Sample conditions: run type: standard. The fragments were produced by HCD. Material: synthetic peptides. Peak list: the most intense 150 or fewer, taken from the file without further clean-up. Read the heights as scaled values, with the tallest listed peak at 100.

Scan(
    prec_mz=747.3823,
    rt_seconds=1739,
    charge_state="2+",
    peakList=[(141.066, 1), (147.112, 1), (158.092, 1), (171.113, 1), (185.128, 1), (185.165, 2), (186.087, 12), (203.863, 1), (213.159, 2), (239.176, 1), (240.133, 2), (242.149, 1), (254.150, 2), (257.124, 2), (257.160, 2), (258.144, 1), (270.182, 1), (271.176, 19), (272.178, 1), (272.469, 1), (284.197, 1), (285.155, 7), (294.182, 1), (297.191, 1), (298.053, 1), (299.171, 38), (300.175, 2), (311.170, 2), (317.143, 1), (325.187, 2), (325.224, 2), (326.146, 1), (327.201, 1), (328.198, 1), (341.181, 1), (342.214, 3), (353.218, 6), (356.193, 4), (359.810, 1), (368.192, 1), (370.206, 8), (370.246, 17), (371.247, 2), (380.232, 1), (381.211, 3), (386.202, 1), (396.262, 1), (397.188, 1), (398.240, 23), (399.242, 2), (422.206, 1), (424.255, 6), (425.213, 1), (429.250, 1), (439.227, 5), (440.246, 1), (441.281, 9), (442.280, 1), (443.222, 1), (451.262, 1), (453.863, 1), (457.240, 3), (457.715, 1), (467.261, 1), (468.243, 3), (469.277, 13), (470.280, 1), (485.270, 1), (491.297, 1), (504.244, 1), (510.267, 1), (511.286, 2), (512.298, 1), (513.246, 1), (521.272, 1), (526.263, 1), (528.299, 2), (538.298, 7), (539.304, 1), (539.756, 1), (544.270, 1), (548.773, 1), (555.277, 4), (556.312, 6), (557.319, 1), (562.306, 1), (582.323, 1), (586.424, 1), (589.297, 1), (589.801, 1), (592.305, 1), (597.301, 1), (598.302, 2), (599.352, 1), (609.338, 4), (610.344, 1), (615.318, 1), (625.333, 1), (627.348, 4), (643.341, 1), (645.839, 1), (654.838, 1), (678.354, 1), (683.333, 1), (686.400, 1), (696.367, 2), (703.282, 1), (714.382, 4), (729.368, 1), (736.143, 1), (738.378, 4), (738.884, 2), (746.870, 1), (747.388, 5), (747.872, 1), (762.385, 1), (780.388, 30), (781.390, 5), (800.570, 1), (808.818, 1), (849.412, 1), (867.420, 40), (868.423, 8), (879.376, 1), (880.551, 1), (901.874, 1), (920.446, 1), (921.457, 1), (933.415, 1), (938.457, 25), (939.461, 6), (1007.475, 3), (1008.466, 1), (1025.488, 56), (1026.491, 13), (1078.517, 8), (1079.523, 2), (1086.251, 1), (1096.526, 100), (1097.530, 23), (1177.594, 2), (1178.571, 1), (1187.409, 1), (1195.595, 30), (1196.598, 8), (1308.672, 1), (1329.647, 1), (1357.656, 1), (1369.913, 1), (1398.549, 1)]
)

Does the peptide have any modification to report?
None to report.

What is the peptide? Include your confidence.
{"GGALVASASPQSSSFK": 0.99}

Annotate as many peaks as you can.
147.11 y1, 294.18 y2, 381.21 y3, 468.24 y4, 555.28 y5, 683.33 y6, 780.39 y7, 867.42 y8, 938.46 y9, 1025.49 y10, 513.25 y10^2+, 1096.53 y11, 1195.60 y12, 598.30 y12^2+, 1308.67 y13, 654.84 y13^2+, 186.09 b3, 299.17 b4, 398.24 b5, 469.28 b6, 556.31 b7, 627.35 b8, 714.38 b9, 762.39 y7-18, 849.41 y8-18, 425.21 y8-18^2+, 920.45 y9-18, 1007.48 y10-18, 504.24 y10-18^2+, 1078.52 y11-18, 539.76 y11-18^2+, 1177.59 y12-18, 1178.57 y12-17, 589.30 y12-18^2+, 645.84 y13-18^2+, 380.23 b5-18, 451.26 b6-18, 538.30 b7-18, 609.34 b8-18, 696.37 b9-18, 1329.65 b15-18, 158.09 a3, 271.18 a4, 370.25 a5, 441.28 a6, 599.35 a8, 738.38 p-18^2+, 747.39 p^2+, 171.11 int(VA), 185.13 int(AL), 185.17 int(LV-28), 213.16 int(LV), 240.13 int(VAS-18), 242.15 int(GAL), 258.14 int(VAS), 284.20 int(ALV), 317.14 int(ASAS), 272.18 a4 13C, 300.18 b4 13C, 371.25 a5 13C, 399.24 b5 13C, 442.28 a6 13C, 470.28 b6 13C, 539.30 b7-18 13C, 557.32 b7 13C, 589.80 y12-18^2+ 13C, 610.34 b8-18 13C, 738.88 p-18^2+ 13C, 781.39 y7 13C, 868.42 y8 13C, 921.46 y9-18 13C, 939.46 y9 13C, 1026.49 y10 13C, 1079.52 y11-18 13C, 1097.53 y11 13C, 1196.60 y12 13C